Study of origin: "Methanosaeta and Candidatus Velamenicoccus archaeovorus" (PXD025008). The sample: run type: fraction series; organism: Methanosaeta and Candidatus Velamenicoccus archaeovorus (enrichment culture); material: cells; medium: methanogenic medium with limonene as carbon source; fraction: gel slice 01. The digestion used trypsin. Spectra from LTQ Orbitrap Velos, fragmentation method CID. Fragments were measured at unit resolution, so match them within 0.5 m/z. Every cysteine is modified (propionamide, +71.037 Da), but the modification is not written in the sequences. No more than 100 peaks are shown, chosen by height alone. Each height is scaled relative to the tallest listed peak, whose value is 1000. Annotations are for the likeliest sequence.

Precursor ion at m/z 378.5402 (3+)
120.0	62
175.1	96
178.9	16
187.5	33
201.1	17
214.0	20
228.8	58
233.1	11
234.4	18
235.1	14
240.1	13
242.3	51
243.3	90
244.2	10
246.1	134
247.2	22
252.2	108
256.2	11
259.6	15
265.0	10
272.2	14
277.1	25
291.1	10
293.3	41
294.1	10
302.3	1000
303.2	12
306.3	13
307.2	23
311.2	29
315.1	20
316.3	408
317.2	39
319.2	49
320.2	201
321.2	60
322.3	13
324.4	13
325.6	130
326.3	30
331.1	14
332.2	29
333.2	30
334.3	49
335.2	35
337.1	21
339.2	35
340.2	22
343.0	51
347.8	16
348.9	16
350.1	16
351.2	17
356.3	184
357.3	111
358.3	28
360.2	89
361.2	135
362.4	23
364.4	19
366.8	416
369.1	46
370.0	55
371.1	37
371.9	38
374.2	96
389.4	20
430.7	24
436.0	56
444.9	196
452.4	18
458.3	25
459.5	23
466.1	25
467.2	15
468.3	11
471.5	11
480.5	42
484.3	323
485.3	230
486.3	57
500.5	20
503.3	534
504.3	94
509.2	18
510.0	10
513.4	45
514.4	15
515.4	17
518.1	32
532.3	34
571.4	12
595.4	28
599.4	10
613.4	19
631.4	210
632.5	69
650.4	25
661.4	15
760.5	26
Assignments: 175.1 is y1 | 246.1 is y2 | 374.2 is y3 | 503.3 is y4 | 252.2 is y4++ | 650.4 is y5 | 325.6 is y5++ | 484.3 is b4 | 631.4 is b5 | 316.3 is b5++ | 760.5 is b6 | 444.9 is b7++ | 356.3 is y3-H2O | 120.0 is F immonium | 504.3 is y4 isotope | 632.5 is b5 isotope
Match: VRDLFEQAR
Match probability: 99%
Calculated mass: 1132.5989 Da
Error: -0.1 ppm
Intensity explained: 39%
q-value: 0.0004
Residues the ladder does not order: V1-L4